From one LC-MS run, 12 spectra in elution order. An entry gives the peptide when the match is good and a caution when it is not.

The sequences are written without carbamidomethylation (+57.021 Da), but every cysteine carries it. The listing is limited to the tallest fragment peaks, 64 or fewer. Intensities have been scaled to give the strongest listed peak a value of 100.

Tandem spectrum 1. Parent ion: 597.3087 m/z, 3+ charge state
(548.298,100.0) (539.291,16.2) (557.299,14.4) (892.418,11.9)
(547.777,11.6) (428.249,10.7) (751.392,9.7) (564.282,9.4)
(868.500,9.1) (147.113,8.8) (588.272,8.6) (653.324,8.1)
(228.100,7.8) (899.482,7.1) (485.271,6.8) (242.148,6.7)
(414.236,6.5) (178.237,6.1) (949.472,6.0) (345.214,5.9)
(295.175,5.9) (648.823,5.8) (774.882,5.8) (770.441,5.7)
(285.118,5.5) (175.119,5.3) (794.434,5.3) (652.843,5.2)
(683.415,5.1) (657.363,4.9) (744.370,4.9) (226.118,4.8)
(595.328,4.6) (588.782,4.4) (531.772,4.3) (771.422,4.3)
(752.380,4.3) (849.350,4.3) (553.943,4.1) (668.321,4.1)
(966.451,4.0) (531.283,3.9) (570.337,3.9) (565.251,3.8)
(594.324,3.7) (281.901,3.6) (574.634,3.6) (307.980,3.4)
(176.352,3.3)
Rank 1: IQKDPSTKPVTS[Phospho]PPSK (75%); IQKDPSTKPVT[Phospho]SPPSK (15%)
Localization is not certain.
From protein: Inactive tyrosine-protein kinase PEAK1 (Peak1, Q69Z38)
Fragment ions (best match): 147.113 y1+, 428.249 y4+, 892.418 y8+, 653.324 y12++, 774.882 y14++, 242.148 b2+, 485.271 b4+, 794.434 y8-H3PO4+, 414.236 int(PSTK)

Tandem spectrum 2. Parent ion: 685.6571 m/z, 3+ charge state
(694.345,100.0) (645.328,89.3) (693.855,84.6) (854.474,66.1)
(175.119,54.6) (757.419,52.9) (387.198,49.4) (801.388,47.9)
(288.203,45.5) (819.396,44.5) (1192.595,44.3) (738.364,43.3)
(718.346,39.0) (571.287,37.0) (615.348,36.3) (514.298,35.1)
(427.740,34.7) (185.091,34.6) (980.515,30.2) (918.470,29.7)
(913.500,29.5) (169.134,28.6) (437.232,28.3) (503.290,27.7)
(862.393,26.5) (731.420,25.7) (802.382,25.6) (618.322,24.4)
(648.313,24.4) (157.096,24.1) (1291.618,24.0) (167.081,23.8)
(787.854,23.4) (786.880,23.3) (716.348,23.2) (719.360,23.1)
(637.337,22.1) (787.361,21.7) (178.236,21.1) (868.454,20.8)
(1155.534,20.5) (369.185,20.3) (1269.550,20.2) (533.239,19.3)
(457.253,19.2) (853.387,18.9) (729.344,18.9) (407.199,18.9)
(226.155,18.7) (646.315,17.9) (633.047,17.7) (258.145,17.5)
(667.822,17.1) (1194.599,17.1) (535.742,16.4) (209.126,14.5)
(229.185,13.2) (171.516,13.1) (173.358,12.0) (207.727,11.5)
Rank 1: GNKSPSPPPDGS[Phospho]PAATPEIR (99%)
Precursor mass error: +1.2 ppm | From protein: Myc box-dependent-interacting protein 1 (Bin1, O08539)
Fragment ions: 175.119 y1+, 288.203 y2+, 209.126 y3++, 514.298 y4+, 615.348 y5+, 757.419 y7+, 854.474 y8+, 427.740 y8++, 387.198 b4+, 571.287 b6+, 980.515 y10-H3PO4+, 1192.595 y12-H3PO4+, 645.328 y13-H3PO4++, 693.855 y14-H3PO4++, 369.185 b4-H2O+

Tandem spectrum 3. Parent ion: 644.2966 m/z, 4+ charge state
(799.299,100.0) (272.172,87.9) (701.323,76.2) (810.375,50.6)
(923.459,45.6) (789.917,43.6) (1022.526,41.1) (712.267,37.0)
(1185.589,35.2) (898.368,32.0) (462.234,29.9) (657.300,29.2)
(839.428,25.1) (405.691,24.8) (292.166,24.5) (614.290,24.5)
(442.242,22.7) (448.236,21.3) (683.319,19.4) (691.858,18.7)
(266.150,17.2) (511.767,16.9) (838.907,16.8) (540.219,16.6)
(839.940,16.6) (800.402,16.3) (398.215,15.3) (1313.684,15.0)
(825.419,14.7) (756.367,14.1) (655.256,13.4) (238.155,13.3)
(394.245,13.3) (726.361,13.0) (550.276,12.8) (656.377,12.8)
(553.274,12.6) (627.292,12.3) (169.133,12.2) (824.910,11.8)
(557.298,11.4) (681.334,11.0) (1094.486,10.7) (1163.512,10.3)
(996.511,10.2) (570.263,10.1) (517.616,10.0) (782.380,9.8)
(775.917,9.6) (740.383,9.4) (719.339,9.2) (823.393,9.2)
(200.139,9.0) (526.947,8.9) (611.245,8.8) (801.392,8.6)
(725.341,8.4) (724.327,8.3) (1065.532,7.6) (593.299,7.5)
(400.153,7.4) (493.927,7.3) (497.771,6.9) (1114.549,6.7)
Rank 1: AKTDHGAEIVYKS[Phospho]PVVSGDTS[Phospho]PR (90%); AKTDHGAEIVYKS[Phospho]PVVSGDT[Phospho]SPR (10%)
Localization is not certain.
Precursor mass error: +0.3 ppm | From protein: Microtubule-associated protein tau (Mapt, P10637)
Fragment ions (best match): 272.172 y2+, 540.219 y4+, 712.267 y6+, 799.299 y7+, 400.153 y7++, 898.368 y8+, 1094.486 y10+, 200.139 b2+, 553.274 b5+, 681.334 b7+, 810.375 b8+, 405.691 b8++, 923.459 b9+, 462.234 b9++, 1022.526 b10+, 511.767 b10++, 1185.589 b11+, 593.299 b11++, 1313.684 b12+, 838.907 b15++, 442.242 y4-H3PO4+, 614.290 y6-H3PO4+, 701.323 y7-H3PO4+, 996.511 y10-H3PO4+, 1163.512 y11-H3PO4+, 691.858 b13-H3PO4++, 740.383 b14-H3PO4++, 789.917 b15-H3PO4++, 782.380 a8+, 292.166 int(YK)

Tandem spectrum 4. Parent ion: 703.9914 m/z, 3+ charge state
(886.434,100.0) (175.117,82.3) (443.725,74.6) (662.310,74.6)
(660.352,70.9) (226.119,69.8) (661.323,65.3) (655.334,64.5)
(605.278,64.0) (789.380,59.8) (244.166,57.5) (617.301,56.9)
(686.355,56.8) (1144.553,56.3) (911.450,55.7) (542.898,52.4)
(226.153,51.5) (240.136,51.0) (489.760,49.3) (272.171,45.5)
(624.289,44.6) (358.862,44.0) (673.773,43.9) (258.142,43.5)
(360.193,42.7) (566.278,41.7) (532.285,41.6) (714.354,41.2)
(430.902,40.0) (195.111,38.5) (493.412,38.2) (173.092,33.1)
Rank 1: CPLRS[Phospho]PVYGNPQETAQGR (80%); CPLRSPVY[Phospho]GNPQETAQGR (5%)
Localization is not certain.
From protein: Sorting nexin 25 (Snx25, E9Q1K0)
Fragment ions (best match): 175.117 y1+, 360.193 y3+, 532.285 y5+, 661.323 y6+, 789.380 y7+, 886.434 y8+, 443.725 y8++

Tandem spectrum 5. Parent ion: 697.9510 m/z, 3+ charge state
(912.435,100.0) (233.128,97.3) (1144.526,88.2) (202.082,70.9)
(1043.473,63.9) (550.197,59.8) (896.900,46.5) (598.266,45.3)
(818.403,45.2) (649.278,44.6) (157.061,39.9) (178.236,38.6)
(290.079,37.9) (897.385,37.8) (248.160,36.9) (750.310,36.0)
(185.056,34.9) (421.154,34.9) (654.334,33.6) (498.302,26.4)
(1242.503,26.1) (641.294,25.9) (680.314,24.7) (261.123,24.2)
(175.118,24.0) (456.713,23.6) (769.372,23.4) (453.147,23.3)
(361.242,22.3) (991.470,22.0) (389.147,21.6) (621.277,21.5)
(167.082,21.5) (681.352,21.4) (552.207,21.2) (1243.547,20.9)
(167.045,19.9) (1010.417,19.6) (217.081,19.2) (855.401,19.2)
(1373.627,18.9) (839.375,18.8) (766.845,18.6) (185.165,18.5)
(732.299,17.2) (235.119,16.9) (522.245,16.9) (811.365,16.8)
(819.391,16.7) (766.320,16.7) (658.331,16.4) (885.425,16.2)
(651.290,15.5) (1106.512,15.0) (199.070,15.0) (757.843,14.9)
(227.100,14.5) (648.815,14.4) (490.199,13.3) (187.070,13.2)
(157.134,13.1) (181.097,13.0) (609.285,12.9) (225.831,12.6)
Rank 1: SNPYCEVTMGS[Phospho]QCHITK (99%)
Precursor mass error: +2.4 ppm | From protein: Intersectin-1 (Itsn1, Q9Z0R4)
Fragment ions: 248.160 y2+, 361.242 y3+, 498.302 y4+, 658.331 y5+, 1010.417 y8+, 1242.503 y10+, 202.082 b2+, 769.372 y6-NH3+, 855.401 y7-H3PO4+, 912.435 y8-H3PO4+, 456.713 y8-H3PO4++, 1043.473 y9-H3PO4+, 522.245 y9-H3PO4++, 1144.526 y10-H3PO4+, 766.845 y13-H3PO4++, 896.900 y15-H3PO4++, 185.056 b2-NH3+, 389.147 int(CEV), 421.154 int(PYC), 490.199 int(CEVT), 550.197 int(PYCE), 750.310 int(PYCEVT)

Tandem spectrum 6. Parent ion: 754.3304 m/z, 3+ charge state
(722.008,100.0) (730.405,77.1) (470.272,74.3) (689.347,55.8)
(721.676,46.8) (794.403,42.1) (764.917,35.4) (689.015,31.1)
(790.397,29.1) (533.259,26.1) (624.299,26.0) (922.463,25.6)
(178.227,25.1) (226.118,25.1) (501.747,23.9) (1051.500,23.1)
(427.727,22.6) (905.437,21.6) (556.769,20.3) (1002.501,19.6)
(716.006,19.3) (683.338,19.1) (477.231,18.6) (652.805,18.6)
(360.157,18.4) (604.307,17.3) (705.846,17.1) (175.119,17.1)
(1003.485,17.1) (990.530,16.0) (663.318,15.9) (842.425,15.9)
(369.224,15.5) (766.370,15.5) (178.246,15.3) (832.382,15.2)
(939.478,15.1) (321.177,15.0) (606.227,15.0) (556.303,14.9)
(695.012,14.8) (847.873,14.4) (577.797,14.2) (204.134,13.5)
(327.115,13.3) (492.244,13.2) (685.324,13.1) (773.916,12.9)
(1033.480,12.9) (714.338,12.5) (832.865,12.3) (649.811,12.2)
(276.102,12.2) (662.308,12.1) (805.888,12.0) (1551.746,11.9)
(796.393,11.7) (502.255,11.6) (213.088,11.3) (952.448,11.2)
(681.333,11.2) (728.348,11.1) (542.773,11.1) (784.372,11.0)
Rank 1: S[Phospho]GGDTHS[Phospho]PPRGLGPSIDTPPR (60%); SGGDT[Phospho]HS[Phospho]PPRGLGPSIDTPPR (20%); S[Phospho]GGDT[Phospho]HSPPRGLGPSIDTPPR (10%)
Localization is not certain.
From protein: SLIT-ROBO Rho GTPase-activating protein 3 (Srgap3, Q812A2)
Fragment ions (best match): 175.119 y1+, 369.224 y3+, 470.272 y4+, 730.405 y14++, 922.463 y9-NH3+, 764.917 y15-H3PO4++, 721.676 parent-H3PO4+++, 722.008 parent-H3PO4+++ isotope

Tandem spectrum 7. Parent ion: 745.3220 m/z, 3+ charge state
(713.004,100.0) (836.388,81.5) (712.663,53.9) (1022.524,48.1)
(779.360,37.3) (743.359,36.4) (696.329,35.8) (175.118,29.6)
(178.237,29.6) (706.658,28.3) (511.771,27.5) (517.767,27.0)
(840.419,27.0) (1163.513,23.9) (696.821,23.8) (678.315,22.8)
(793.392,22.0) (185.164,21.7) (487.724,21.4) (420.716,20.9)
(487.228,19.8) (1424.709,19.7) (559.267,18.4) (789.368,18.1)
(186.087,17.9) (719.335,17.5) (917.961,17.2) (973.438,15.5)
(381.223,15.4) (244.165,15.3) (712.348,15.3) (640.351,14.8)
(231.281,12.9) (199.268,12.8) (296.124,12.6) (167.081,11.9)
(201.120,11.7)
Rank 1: TTRMS[Phospho]WPSSFHGTGTGGGSSR (40%); T[Phospho]TRMSWPSSFHGTGTGGGSSR (25%); TT[Phospho]RMSWPSSFHGTGTGGGSSR (20%)
Localization is not certain.
From protein: 3',5'-cyclic-AMP phosphodiesterase 4A (Pde4a, O89084)
Fragment ions (best match): 175.118 y1+, 678.315 y8+, 779.360 y9+, 836.388 y10+, 973.438 y11+, 487.228 y11++, 696.329 y15++, 789.368 y16++, 559.267 b5-H3PO4+, 1163.513 b10-H3PO4+, 712.663 parent-H3PO4+++

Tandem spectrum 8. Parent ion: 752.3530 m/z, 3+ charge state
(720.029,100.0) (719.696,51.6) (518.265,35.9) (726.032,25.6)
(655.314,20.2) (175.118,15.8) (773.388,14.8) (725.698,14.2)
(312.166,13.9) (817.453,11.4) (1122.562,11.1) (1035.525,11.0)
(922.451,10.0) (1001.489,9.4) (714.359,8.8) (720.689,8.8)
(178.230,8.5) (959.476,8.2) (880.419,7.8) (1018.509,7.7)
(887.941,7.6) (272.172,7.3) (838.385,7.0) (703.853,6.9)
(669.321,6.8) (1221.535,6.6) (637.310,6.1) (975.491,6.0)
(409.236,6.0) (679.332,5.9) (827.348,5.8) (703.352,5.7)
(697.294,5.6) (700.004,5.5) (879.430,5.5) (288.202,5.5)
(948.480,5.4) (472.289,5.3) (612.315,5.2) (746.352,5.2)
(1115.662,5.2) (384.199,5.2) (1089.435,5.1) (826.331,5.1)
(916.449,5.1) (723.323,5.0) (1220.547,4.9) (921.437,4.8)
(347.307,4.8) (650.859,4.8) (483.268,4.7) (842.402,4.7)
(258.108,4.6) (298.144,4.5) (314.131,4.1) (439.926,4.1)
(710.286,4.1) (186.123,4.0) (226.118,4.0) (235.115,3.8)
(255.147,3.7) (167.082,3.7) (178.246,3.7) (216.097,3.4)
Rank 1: SARS[Phospho]VEGPGGLEPSLDEYRR (45%); S[Phospho]ARSVEGPGGLEPSLDEYRR (45%)
Localization is not certain.
From protein: Protein FAM171A2 (Fam171a2, A2A699)
Fragment ions (best match): 175.118 y1+, 312.166 y4++, 1035.525 y8+, 518.265 y8++, 773.388 y14++, 710.286 b6+, 921.437 y7-NH3+, 384.199 b4-H3PO4+, 483.268 b5-H3PO4+, 612.315 b6-H3PO4+, 880.419 b10-H3PO4+, 1122.562 b12-H3PO4+, 719.696 parent-H3PO4+++, 746.352 parent-H2O+++, 720.029 parent-H3PO4+++ isotope

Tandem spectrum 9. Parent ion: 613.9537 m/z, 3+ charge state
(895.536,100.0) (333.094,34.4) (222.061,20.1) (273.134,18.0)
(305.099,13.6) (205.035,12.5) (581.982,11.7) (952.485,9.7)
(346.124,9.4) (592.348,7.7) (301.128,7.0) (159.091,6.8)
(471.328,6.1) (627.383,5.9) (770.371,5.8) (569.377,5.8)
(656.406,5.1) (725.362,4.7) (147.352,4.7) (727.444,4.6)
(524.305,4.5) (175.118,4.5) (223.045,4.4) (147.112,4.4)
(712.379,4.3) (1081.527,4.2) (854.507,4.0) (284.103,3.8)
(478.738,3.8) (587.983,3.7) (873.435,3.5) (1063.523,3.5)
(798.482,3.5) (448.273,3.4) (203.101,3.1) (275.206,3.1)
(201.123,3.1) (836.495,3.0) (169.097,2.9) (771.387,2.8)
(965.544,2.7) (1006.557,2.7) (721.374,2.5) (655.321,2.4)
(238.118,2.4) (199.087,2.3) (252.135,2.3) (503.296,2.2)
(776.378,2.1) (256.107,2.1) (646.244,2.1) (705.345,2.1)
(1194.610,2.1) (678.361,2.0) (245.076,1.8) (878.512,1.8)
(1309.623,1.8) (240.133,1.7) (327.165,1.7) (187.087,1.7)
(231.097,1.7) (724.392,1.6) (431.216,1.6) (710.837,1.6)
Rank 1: NWTEDIEGGISS[Phospho]PVKK (80%); NWTEDIEGGIS[Phospho]SPVKK (20%)
Localization is not certain.
From protein: Nuclear factor 1 C-type (Nfic, P70255)
Fragment ions (best match): 147.112 y1+, 275.206 y2+, 471.328 y4+, 725.362 y6+, 952.485 y9+, 1081.527 y10+, 1194.610 y11+, 655.321 y12++, 770.371 y14++, 301.128 b2+, 646.244 b5+, 627.383 y6-H3PO4+, 854.507 y9-H3PO4+, 1063.523 y10-H2O+, 710.837 y13-H2O++, 721.374 y14-H3PO4++, 284.103 b2-NH3+, 273.134 a2+, 346.124 int(TED), 159.091 imm W

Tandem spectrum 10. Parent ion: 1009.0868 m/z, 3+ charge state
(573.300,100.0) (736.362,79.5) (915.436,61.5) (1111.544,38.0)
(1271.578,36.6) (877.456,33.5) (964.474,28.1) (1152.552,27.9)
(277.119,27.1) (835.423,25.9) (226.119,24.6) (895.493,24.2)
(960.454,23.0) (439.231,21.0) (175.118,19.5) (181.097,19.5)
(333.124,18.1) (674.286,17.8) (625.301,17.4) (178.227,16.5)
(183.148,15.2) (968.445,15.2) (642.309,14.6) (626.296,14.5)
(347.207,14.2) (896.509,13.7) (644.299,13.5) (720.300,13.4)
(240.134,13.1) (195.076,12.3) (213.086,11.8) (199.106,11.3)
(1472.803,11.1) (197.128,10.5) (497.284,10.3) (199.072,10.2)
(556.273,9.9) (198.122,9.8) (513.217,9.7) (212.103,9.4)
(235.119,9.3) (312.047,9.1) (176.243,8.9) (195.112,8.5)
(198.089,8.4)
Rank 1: TACPTITNDPDCQS[Phospho]LCFEVYPETAR (70%); TACPT[Phospho]ITNDPDCQSLCFEVYPETAR (10%); TACPTIT[Phospho]NDPDCQSLCFEVYPETAR (10%)
Localization is not certain.
Fragment ions (best match): 175.118 y1+, 347.207 y3+, 573.300 y5+, 736.362 y6+, 835.423 y7+, 964.474 y8+, 1111.544 y9+, 556.273 y9++, 1271.578 y10+, 333.124 b3+, 644.299 b6+, 513.217 b5-H2O+, 626.296 b6-H2O+, 181.097 int(PT-H2O), 199.106 int(PT), 213.086 int(DP), 277.119 int(FE), 642.309 int(PTITND)

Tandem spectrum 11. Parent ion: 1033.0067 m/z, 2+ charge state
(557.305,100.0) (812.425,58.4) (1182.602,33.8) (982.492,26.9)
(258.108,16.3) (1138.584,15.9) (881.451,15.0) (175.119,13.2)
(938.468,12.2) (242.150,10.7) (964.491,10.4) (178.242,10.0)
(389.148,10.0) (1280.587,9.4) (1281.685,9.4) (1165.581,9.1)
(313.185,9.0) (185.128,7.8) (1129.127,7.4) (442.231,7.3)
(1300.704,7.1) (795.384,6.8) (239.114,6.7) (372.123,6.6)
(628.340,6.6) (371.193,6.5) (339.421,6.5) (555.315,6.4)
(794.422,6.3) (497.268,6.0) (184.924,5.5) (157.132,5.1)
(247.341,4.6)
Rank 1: LAIQEMVSLTS[Phospho]PSAPPTSR (98%)
Precursor mass error: +1.3 ppm
Fragment ions: 175.119 y1+, 557.305 y5+, 628.340 y6+, 812.425 y8+, 1280.587 y12+, 185.128 b2+, 555.315 b5+, 794.422 y8-H2O+, 881.451 y9-H3PO4+, 982.492 y10-H3PO4+, 1182.602 y12-H3PO4+, 1281.685 y13-H3PO4+, 157.132 a2+, 242.150 int(IQ), 258.108 int(QE), 313.185 int(AIQ), 371.193 int(IQE), 389.148 int(QEM), 442.231 int(AIQE)

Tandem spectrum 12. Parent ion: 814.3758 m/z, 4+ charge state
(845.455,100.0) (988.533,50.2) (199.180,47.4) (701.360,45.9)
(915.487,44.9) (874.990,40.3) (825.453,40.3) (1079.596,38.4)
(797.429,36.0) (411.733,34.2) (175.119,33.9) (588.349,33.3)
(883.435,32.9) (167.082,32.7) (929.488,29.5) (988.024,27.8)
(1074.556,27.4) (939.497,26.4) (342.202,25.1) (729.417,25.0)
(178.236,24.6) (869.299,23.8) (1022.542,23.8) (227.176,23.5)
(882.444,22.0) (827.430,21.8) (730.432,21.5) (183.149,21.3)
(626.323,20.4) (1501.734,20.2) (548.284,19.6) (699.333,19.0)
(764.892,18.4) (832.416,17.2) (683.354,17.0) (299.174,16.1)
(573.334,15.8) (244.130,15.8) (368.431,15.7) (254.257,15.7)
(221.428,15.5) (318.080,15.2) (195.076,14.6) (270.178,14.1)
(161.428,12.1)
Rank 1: RGS[Phospho]MNNEMLS[Phospho]PEVGPVRDPLADGVEVLGR (90%)
Precursor mass error: +2.4 ppm | From protein: Membrane-associated phosphatidylinositol transfer protein 1 (Pitpnm1, O35954)
Fragment ions: 175.119 y1+, 573.334 y5+, 729.417 y7+, 915.487 y9+, 825.453 y16++, 874.990 y17++, 939.497 y18++, 988.024 y19++, 869.299 b7+, 827.430 y8-NH3+, 1022.542 y20-H3PO4++, 270.178 int(VLG), 342.202 int(EVL), 988.533 y19++ isotope

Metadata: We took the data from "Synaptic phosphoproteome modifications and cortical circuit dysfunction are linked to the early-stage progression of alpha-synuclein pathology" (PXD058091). The biological source of the sample is Mus musculus. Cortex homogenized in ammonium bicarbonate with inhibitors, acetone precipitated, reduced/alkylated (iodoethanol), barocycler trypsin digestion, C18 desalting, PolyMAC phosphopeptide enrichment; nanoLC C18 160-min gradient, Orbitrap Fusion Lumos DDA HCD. Conditions of this sample: strain: C57; material: sensorimotor cortex homogenate; treatment: alpha-synuclein preformed fibrils; time: 3 months post-injection; extract: phosphopeptide enrichment (PolyMAC). enzyme=trypsin. Recorded with HCD fragmentation (instrument: Orbitrap Fusion Lumos).